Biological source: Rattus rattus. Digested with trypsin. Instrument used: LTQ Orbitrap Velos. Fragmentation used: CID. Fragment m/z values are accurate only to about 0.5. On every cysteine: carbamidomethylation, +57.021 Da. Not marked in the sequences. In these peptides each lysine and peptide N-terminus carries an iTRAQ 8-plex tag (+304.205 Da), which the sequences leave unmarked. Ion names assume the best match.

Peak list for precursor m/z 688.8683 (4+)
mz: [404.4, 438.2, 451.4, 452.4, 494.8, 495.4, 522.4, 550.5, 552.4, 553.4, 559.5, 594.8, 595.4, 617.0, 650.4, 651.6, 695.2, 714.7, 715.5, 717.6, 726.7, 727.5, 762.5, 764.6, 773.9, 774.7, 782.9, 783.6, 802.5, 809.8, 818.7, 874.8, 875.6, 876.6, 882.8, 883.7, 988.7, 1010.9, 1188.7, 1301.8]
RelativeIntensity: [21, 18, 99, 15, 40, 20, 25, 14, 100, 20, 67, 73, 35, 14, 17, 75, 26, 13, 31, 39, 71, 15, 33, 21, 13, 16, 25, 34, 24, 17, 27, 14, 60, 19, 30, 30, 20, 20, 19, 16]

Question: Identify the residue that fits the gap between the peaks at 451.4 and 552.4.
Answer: The match is threonine (T): gap 101.0, residue mass 101.0.

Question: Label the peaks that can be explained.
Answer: [(451.4, "y1"), (552.4, "y2"), (715.5, "y3"), (802.5, "y4"), (726.7, "y10++"), (782.9, "y11++"), (818.7, "y12++"), (882.8, "y13++"), (404.4, "b1"), (762.5, "b4"), (875.6, "b5"), (988.7, "b6"), (1188.7, "b8"), (1301.8, "b9"), (651.6, "b9++"), (695.2, "b10++"), (773.9, "y11-H2O++"), (1010.9, "b16-H2O++"), (452.4, "y1 M+1"), (553.4, "y2 M+1"), (876.6, "b5 M+1")]

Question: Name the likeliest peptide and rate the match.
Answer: VTEQLIEAISNGDFESYTK, probability 0.99

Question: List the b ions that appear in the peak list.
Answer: b1, b4, b5, b6, b8, b9 and b10.